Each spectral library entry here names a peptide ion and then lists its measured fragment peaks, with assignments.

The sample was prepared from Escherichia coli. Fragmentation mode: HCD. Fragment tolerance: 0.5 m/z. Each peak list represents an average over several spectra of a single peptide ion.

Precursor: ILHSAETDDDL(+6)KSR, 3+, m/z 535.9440
200.98, 3.2
225.17, 5.8
231.00, 4.1
251.17, 8.0
252.02, 4.5
255.25, 19.7 y4 2+
262.19, 5.3 y2
270.50, 3.7
312.29, 5.8
313.22, 6.6
346.21, 6.4 b3-H2O
364.23, 9.4 b3
368.24, 2.8
370.39, 21.5 y6 2+
396.36, 17.3
397.35, 6.9
419.35, 3.0
427.91, 3.5 y7 2+
448.57, 5.2
451.71, 3.0
454.57, 13.3
455.38, 3.7
460.68, 100.0 y12 3+
461.76, 3.9
470.09, 3.9
478.19, 6.8
491.98, 3.3
498.42, 7.5
509.39, 11.5 y4
515.23, 4.9
524.68, 10.8
530.03, 3.0
533.69, 3.0
574.13, 2.7
578.89, 5.4
605.26, 5.0
606.31, 3.6
613.01, 8.6 y11-H2O 2+
620.46, 3.0
621.93, 21.9 y11 2+
623.12, 8.1
624.42, 9.4 y5
625.05, 4.4
636.22, 3.7
670.74, 5.4
672.25, 2.7
673.14, 3.5
681.42, 7.0
682.16, 3.3
682.77, 2.8
690.49, 23.7 y12 2+
721.49, 4.4 y6-H2O
738.56, 4.0
739.35, 5.2 y6
854.50, 10.5 y7
871.46, 8.0
955.58, 7.6 y8
956.48, 3.2 y8 isotope
1084.62, 5.5 y9
1097.44, 8.8 b10
1156.60, 4.4
1242.65, 7.7 y11
1243.76, 4.0 y11 isotope
1252.59, 5.8
Est. probability: 0.99

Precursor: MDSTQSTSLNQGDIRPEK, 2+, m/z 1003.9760
294.31, 17.1
311.26, 20.3
368.60, 17.1
373.26, 23.7 y3
388.36, 17.6
417.11, 21.5 b4-H2O
444.40, 20.4
575.83, 22.3
580.23, 33.2
604.12, 34.2
615.33, 21.6
625.40, 21.1 y5-NH3
637.10, 51.7
642.43, 54.4 y5
643.24, 38.8
696.32, 20.6
716.63, 40.8
723.30, 18.9 a7 or y13 2+
727.65, 18.9
738.45, 61.4
745.39, 19.6
751.42, 17.6 b7
758.15, 17.3
764.81, 17.1
777.40, 50.1
786.61, 30.4
800.13, 28.2
802.95, 20.2
814.65, 28.6 y7
820.58, 18.1
834.33, 22.7
851.43, 28.4
853.76, 23.9
857.48, 17.3
870.39, 23.7
881.54, 62.8
900.56, 46.9
939.20, 21.1
942.75, 26.1 y8
986.41, 19.5
995.84, 100.0 p-NH3 2+
1035.25, 22.2
1056.60, 27.1 y9
1057.58, 18.0 y9 isotope
1131.56, 40.6
1132.53, 36.4
1133.72, 43.1
1147.51, 22.2
1151.83, 19.0
1169.54, 23.9 y10
1231.46, 21.5
1256.55, 32.1 y11
1257.64, 50.7
1272.89, 51.3
1273.80, 37.0
1303.62, 45.7
1304.72, 61.7
1305.98, 28.1
1357.74, 59.5 y12
1358.73, 23.7 y12 isotope
1404.99, 23.7
1444.83, 32.2 y13
1445.76, 30.0 y13 isotope
1636.07, 23.0
Est. probability: 0.99

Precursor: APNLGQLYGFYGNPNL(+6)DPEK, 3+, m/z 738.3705
212.17, 19.8
227.09, 12.6
229.10, 9.1
246.08, 9.1
264.18, 10.7
282.22, 10.5
283.19, 13.6 b3
325.16, 15.8
335.16, 8.6
353.20, 9.8
361.14, 8.9
379.30, 92.2 b4-NH3
380.24, 14.9 b4-NH3 isotope
396.26, 13.2 b4
409.88, 42.4 y7 2+
440.29, 35.5
441.22, 9.4
449.64, 10.6
470.32, 8.5
471.24, 13.2 y4-NH3
476.33, 8.3
493.33, 8.8
494.29, 29.5
510.36, 15.5
516.37, 17.0
520.22, 9.0
564.32, 10.0 b6-NH3
577.48, 9.5
581.31, 19.4 b6
582.29, 9.9 b6 isotope
607.33, 11.9 y5
615.49, 9.8
629.42, 13.0
666.40, 13.1 a7
677.34, 12.2 b7-NH3
685.20, 9.4
694.47, 31.4 b7
695.45, 12.7 b7 isotope
721.37, 19.5 y6
732.69, 9.1 p-H2O 3+
741.20, 10.8
757.46, 8.6
775.42, 8.2
800.47, 9.4 y7-H2O
801.39, 9.1
818.51, 100.0 y7
819.49, 42.1 y7 isotope
843.38, 9.3
886.45, 9.7 a9
897.44, 16.8 b9-NH3
898.55, 10.0 b9-NH3 isotope
914.48, 31.2 b9
915.47, 25.1
932.49, 14.2 y8
933.53, 9.7 y8 isotope
989.53, 46.5 y9
990.58, 22.4 y9 isotope
1044.42, 8.9
1045.49, 12.3
1061.61, 17.6 b10
1062.58, 14.0 b10 isotope
1152.58, 18.7 y10
1153.59, 13.2 y10 isotope
1229.60, 16.0
Est. probability: 0.99